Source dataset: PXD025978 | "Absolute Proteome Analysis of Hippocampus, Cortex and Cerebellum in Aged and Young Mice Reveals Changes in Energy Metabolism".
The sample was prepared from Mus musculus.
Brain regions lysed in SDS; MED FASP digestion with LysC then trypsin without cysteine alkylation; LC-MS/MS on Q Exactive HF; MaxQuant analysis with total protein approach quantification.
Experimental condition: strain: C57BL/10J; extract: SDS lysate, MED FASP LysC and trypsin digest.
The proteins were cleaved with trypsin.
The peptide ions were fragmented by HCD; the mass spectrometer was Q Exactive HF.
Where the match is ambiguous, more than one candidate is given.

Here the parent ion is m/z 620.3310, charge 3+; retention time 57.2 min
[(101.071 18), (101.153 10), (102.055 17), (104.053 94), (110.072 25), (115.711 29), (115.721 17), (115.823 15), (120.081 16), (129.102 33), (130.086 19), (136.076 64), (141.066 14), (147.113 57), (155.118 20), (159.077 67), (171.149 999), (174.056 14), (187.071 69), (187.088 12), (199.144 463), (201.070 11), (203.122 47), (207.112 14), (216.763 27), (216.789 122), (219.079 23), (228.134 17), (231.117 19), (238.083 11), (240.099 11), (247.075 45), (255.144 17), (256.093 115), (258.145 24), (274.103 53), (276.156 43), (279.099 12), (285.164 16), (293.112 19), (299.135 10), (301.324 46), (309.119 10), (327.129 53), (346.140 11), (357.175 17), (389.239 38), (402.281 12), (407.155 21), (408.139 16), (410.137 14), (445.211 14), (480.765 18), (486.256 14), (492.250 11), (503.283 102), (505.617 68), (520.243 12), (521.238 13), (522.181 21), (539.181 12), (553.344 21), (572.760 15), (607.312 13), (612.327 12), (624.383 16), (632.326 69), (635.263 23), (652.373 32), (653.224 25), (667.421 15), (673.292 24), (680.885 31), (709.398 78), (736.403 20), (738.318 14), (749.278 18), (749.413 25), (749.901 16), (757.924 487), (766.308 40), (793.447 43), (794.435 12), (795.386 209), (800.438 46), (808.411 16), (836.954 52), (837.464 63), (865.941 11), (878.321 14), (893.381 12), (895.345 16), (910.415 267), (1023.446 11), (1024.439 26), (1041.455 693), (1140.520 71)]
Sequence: DASAPGGPPERTVAPALPR
Match probability: 0.90
Competing matches: none in contention
Mods: none
Chemical formula: C80H131N25O26
Calculated mass: 1857.9697 Da
Matched intensity: 20%
Species: Mus musculus
Order not fixed by the main ion series: D1-A2, P8-V13, P15-R19
Fragment annotation:
mz,ion
757.924,y15++
256.093,b3-H2O
709.398,y14++
187.071,b2
159.077,a2
274.103,b3
327.129,b4-H2O
836.954,y17++
793.447,y16++
652.373,y12++
680.885,y13++
749.413,y15-NH3++
553.344,y5
102.055,Imm-E
255.144,y2-NH3
624.383,y6
Another precursor seems to contribute: VVMDYENLEK (2+), giving y1 147.113, b2 199.144, y2 276.156, y3 389.239, b4 445.211, y4 503.283, y5 632.326, y6 795.386, y7 910.415, y8 1041.455, y9 1140.520